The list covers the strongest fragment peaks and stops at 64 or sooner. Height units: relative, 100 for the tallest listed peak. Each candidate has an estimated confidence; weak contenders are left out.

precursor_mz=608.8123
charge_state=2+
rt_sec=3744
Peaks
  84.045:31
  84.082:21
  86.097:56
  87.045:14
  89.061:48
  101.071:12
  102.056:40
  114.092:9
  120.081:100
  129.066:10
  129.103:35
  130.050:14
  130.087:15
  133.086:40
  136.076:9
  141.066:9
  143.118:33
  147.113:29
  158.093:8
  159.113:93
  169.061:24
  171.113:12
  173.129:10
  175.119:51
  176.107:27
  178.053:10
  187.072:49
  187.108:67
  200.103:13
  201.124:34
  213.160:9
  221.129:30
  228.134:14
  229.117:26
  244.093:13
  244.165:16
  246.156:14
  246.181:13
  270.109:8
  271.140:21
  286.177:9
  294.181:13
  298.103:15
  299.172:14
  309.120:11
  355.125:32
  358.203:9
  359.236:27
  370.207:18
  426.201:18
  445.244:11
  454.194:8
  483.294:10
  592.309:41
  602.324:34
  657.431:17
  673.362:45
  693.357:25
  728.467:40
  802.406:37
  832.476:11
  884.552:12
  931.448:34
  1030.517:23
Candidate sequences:
* SVVEEAGADLAR 99%
Elemental formula: C50H85N15O20
Calculated mass: 1215.6095 Da
Error: +0.4 ppm
Explained intensity: 36%
Protein: Spfh domain/band 7 family protein, putative (MSMEG_1517, A0QSL1)
Position in protein: 154-165
Organism: Mycolicibacterium smegmatis
Matched peaks:
* 175.119 = y1
* 246.156 = y2
* 602.324 = y6
* 673.362 = y7
* 802.406 = y8
* 931.448 = y9
* 1030.517 = y10
* 187.108 = b2
* 286.177 = b3
* 158.093 = y1-NH3
* 159.113 = a2
* 200.103 = internal AGA
* 244.093 = internal GAD
* 84.045 = imm. E-H2O
* 86.097 = imm. L/I
* 102.056 = imm. E

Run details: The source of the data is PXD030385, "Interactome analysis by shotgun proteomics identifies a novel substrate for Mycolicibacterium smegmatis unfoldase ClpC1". The biological source of the sample is Mycolicibacterium smegmatis MC2 155. Recorded for this sample: strain: MC2155; treatment: anti-FLAG co-immunoprecipitation. Enzymatic digestion was performed using trypsin. The instrument was Q Exactive.